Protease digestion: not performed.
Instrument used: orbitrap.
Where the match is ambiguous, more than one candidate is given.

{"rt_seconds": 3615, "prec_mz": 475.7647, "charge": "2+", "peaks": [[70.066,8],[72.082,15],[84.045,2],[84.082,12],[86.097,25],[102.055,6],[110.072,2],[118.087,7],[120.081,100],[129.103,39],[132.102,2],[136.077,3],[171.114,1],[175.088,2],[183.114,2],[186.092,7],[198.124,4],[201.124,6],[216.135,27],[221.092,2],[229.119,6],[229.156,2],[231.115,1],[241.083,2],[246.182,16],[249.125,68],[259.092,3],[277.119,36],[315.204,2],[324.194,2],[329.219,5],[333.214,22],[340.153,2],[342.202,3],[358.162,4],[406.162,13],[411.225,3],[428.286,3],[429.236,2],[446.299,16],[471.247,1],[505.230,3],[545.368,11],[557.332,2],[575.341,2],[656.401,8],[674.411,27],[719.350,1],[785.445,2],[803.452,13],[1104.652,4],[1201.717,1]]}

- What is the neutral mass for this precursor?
  The expression (m/z − 1.00728) × 2 evaluates to 949.515 Da.

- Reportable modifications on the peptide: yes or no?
  None to report.

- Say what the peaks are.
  {"118.087": "y1 +V", "246.182": "y2 +K", "333.214": "y3 +S", "446.299": "y4 +L", "545.368": "y5 +V", "674.411": "y6 +E", "803.452": "y7 +E", "277.119": "b2 +FE", "406.162": "b3 +E", "505.230": "b4 +V", "229.156": "y2-NH3", "315.204": "y3-H2O", "428.286": "y4-H2O", "656.401": "y6-H2O", "785.445": "y7-H2O", "249.125": "a2", "183.114": "internal-LS-H2O", "198.124": "internal-SK-H2O", "201.124": "internal-LS", "216.135": "internal-SK", "229.119": "internal-EV", "241.083": "internal-EE-H2O", "259.092": "internal-EE", "324.194": "internal-EVL-H2O", "329.219": "internal-LSK", "340.153": "internal-EEV-H2O", "342.202": "internal-EVL", "358.162": "internal-EEV", "429.236": "internal-EVLS", "471.247": "internal-EEVL", "72.082": "immonium V", "84.045": "immonium E-H2O", "84.082": "immonium K-NH3", "86.097": "immonium L/I", "102.055": "immonium E", "120.081": "immonium F"}

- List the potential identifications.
  FEEVLSKV (secure, 99%)

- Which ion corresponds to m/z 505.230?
  That's b4 at m/z 505.230, in other words the first 4 residues (FEEV), charge 1+.

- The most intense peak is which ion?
  Peak at m/z 120.081, assigned immonium F: the immonium ion of phenylalanine.

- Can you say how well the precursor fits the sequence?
  m/z (calc) = 475.7633; error = +2.9 ppm.